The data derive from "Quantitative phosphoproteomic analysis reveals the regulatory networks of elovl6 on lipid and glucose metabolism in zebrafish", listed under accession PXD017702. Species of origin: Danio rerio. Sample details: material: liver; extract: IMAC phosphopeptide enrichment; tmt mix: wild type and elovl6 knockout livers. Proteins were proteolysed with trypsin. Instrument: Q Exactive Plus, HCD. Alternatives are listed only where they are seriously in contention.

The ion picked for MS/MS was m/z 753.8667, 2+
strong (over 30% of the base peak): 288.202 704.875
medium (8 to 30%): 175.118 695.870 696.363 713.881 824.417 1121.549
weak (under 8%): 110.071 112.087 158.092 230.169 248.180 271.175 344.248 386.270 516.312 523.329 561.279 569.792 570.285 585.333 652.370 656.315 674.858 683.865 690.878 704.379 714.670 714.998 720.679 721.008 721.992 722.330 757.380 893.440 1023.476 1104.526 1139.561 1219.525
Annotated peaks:
  175.118 y1 +R
  288.202 y2 +L
  516.312 y4 +LD
  386.270 b1 +[TMT6plex]-R
  523.329 b2 +H
  652.370 b3 +E
  824.417 b5 +GD
  1219.525 b8 +S[Phospho]LD
  158.092 y1-NH3
  271.175 y2-NH3
  585.333 y5-H3PO4
  757.380 y7-H3PO4
  1023.476 y9-H3PO4
  893.440 b6-H3PO4
  1121.549 b8-H3PO4
  561.279 b8-H3PO4^2+
  704.875 precursor-H3PO4^2+
  110.071 imm. H
  112.087 imm. R-NH3
  230.169 intact tag
Sequences that fit:
1) [TMT6plex]-RHEGDS[Phospho]LDLR | 99%
Modified residues: a TMT 6/10/11-plex tag on the N-terminus and phosphorylation on S6
Chemical formula: C56[13C]4H101N19[15N]O23P
Monoisotopic mass: 1505.7191 Da
Precursor error: -0.1 ppm
Matched intensity: 75%
Cleavages seen: 7 of 9
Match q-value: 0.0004
From protein: Thyroid hormone receptor-associated protein 3b isoform X1 (thrap3b, A0AB32TCL0)
Residues: 634-643
Measured neutral mass: 1505.719 Da
Order taken from the database: G4-D5, L7-D8